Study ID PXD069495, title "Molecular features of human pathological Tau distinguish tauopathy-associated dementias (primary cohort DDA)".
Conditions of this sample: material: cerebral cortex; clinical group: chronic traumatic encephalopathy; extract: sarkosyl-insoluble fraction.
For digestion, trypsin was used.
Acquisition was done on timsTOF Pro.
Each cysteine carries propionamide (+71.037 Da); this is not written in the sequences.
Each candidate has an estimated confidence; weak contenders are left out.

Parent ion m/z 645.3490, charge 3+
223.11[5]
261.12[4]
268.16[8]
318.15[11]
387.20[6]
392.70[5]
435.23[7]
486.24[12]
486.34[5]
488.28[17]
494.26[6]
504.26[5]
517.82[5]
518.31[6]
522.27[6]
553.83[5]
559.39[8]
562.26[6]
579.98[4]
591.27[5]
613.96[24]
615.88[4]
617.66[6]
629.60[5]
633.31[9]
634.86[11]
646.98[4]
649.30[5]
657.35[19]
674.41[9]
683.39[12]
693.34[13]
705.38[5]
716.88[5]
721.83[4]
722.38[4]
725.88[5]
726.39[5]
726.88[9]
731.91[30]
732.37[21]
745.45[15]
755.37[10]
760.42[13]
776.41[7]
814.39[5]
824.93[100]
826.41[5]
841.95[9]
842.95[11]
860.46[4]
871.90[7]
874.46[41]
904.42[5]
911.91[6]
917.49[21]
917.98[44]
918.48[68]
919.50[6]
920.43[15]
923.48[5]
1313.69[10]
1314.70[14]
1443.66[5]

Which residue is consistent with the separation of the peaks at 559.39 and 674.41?
The peaks are 115.02 apart, matching serine (S) with formylation with residue mass 115.03.

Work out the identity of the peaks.
- 559.39: y5
- 674.41: y6
- 745.45: y7
- 860.46: y8
- 917.49: y9
- 1313.69: y13
- 657.35: y13^2
- 725.88: y14^2
- 776.41: y15^2
- 824.93: y16^2
- 874.46: y17^2
- 917.98: y18^2
- 918.48: b9
- 716.88: y14-H2O^2
- 268.16: b3-H2O
- 435.23: int(VPTH)
- 562.26: int(PTHPE)
- 1314.70: y13 iso1

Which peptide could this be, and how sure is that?
VSVPTHPEAVGDAS[+27.9949]LTVVK - 85%